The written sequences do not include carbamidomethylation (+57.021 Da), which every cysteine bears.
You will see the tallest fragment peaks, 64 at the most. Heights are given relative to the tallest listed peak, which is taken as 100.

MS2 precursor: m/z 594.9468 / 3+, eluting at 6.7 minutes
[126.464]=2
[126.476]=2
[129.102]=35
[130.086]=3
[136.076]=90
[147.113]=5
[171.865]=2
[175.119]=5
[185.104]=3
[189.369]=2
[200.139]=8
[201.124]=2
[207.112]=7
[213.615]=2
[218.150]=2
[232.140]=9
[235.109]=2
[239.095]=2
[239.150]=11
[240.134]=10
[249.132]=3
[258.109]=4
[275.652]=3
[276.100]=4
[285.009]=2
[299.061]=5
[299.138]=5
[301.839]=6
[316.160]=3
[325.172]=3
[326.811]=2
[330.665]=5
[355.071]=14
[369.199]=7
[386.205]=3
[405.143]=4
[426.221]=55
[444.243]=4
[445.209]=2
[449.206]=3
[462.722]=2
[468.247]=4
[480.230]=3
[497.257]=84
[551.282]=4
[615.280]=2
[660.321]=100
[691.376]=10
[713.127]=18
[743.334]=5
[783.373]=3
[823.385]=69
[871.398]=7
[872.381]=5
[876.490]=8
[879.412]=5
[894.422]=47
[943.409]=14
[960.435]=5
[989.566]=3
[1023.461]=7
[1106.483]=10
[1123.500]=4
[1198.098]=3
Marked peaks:
- 136.076: Y immonium
- 175.119: y1
- 185.104: y3^2
- 207.112: int AY-CO
- 213.615: y4^2
- 232.140: y2
- 235.109: int AY
- 239.150: b2-H2O
- 240.134: b2-NH3
- 249.132: y5^2
- 258.109: int QE
- 276.100: int M[Oxidation]Q
- 330.665: y6^2
- 369.199: y3
- 386.205: b3
- 405.143: int M[Oxidation]QE
- 426.221: y4
- 445.209: b7^2
- 468.247: b4-NH3
- 480.230: y5-NH3
- 497.257: y5
- 615.280: b5-NH3
- 660.321: y6
- 743.334: b6-NH3
- 823.385: y7
- 871.398: b7-H2O
- 872.381: b7-NH3
- 894.422: y8
- 943.409: b8-NH3
- 960.435: b8
- 1023.461: y9
- 1106.483: b9-NH3
- 1123.500: b9
Proposed sequence: QKEVM[Oxidation]QEAYYAGHGR
P(correct): 99%
Close rivals: none
Modifications: oxidation on M5
Calculated monoisotopic mass: 1781.8155 Da
Explained intensity: 78%
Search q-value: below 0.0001
From protein: 5'-deoxynucleotidase (SMACR_01136, A0A8S8ZU13)
Observed mass: 1781.819 Da

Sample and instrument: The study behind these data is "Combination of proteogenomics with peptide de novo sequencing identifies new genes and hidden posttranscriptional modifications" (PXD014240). organism=Sordaria macrospora. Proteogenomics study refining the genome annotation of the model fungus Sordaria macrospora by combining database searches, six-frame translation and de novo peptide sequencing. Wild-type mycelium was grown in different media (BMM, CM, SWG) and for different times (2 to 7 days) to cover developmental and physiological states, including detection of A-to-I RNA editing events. Recorded for this sample: strain: R19027 (wild type); genotype: wild type; genome: PRJNA391581; material: mycelium; time: 7 days; medium: BMM liquid medium; method: trypsin digestion, pH 8. Enzymatic digestion was performed using trypsin.